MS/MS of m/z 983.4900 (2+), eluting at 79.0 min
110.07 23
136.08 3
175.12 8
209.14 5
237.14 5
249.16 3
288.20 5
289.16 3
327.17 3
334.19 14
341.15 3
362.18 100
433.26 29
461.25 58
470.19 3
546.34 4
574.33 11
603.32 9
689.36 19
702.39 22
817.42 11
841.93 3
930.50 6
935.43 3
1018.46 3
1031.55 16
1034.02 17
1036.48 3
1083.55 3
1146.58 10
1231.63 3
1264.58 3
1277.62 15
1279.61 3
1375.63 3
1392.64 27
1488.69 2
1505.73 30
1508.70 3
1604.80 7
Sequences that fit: {"(pyro)-QIHVIDMDTIDVSNLNR": 0.99}
PTMs: cyclisation to pyroglutamate on the N-terminus; Elemental formula: C83H136N24O29S; Calculated mass: 1964.9626 Da; Error: +1.5 ppm; Backbone bonds with an ion: 12 of 16; Taxon: Homo sapiens
Peak annotations:
110.07 23 Imm-H
136.08 3 ?
175.12 8 y1
209.14 5 internal-HV-CO
237.14 5 internal-HV
249.16 3 ?
288.20 5 ?
289.16 3 y2
327.17 3 ?
334.19 14 a3
341.15 3 ?
362.18 100 b3
433.26 29 a4
461.25 58 b4
470.19 3 ?
546.34 4 a5
574.33 11 b5
603.32 9 y5
689.36 19 b6
702.39 22 y6
817.42 11 y7
841.93 3 ?
930.50 6 y8
935.43 3 b8
1018.46 3 b9-H2O
1031.55 16 y9
1034.02 17 ?
1036.48 3 b9
1083.55 3 ?
1146.58 10 y10
1231.63 3 ?
1264.58 3 b11
1277.62 15 y11
1279.61 3 ?
1375.63 3 y12-NH3
1392.64 27 y12
1488.69 2 y13-NH3
1505.73 30 y13
1508.70 3 ?
1604.80 7 y14

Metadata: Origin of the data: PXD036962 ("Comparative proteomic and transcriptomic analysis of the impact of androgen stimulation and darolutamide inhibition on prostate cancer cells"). Organism of origin: Homo sapiens. Recorded for this sample: strain: VCaP; material: prostate cancer cell line. The peptides result from digestion with trypsin. Instrument used: Q Exactive Plus. Fragmentation used: HCD.